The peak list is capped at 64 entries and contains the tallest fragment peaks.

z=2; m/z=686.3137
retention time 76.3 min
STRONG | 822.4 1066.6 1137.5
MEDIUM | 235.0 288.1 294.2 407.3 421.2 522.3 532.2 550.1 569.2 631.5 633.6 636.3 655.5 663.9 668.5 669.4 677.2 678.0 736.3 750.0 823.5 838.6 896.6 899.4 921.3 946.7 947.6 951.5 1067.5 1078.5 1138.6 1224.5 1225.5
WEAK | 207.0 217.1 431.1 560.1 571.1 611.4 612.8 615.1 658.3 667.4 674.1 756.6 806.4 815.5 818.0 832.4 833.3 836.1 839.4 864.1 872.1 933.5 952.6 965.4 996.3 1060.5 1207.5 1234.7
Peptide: FSADEWNDLFK (99%)
PTMs: none; Formula: C64H86N14O20; Error: -1.0 ppm; Protein match: alpha-L-fucosidase (SAMN02745229_02851, A0A1M5ZZM6); Order not fixed by the main ion series: F10-K11
Matched peaks:
822.4  y6
1137.5  y9
1066.6  y8
636.3  y5
951.5  y7
677.2  precursor-18(2+)
522.3  y4
550.1  b5
1224.5  y10
421.2  b4
823.5  y6 13C
294.2  y2
569.2  y9(2+)
1138.6  y9 13C
1078.5  b9
288.1  b3-18
532.2  b5-18
1067.5  y8 13C
407.3  y3
235.0  b2
736.3  b6
952.6  y7 13C
965.4  b8
1060.5  b9-18
612.8  y10(2+)
832.4  b7-18
933.5  y7-18
207.0  a2
217.1  b2-18

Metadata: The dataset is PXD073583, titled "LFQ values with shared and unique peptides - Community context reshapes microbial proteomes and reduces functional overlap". Conditions of this sample: medium: YCFA medium. Proteolytic enzyme: trypsin. The experiment used CID for fragmentation. Expect fragment mass errors of up to 0.5 m/z.